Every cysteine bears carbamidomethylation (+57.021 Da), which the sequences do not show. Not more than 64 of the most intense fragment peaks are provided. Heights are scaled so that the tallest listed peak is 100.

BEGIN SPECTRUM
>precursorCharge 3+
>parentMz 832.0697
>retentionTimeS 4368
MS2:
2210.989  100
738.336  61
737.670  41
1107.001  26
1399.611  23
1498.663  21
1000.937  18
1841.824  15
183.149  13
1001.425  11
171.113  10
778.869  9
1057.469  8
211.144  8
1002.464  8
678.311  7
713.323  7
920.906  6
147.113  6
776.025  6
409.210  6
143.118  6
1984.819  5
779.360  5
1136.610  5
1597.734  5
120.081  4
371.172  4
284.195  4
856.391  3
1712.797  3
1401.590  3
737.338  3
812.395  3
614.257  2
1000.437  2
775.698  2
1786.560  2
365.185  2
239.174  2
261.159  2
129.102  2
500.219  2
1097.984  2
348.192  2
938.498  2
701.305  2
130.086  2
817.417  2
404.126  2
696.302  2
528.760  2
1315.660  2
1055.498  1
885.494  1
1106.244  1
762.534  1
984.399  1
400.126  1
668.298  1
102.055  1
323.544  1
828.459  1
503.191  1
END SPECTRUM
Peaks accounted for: imm. E (102.055); imm. F (120.081); y1-18 (129.102); y1-17 (130.086); a2 (143.118); y1 (147.113); b2 (171.113); int IP-28 (183.149); int IP (211.144); b3 (284.195); int PLC (371.172); y3 (409.210); int PLCE (500.219); int CENV (503.191); int PLCEN (614.257); y6 (678.311); int PLCENV (713.323); y19^3 (737.670); y15^2 (856.391); y16^2 (920.906); y17^2 (1000.937); y18^2 (1057.469); y12 (1399.611); y13 (1498.663); y14 (1597.734); y19 (2210.989)
Putative peptide: GLIPLCENVVGCNSFRPGDM(+31.99)VK, probability 85%
Formula: C105H172N30O34S3
Intensity explained: 61%
Source protein: Cytosol aminopeptidase (S-Lap1, Q9VSM6)
Residues: 359-380
Protein's organism: Drosophila melanogaster
Measured neutral mass: 2493.187 Da
Order taken from the database: G1-L2, G11-R16, P17-D19, M20-V21

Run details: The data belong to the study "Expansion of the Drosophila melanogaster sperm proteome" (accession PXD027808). Species sampled: Drosophila melanogaster. Peptides were generated by digestion with trypsin. Mass spectrometer used: Q Exactive.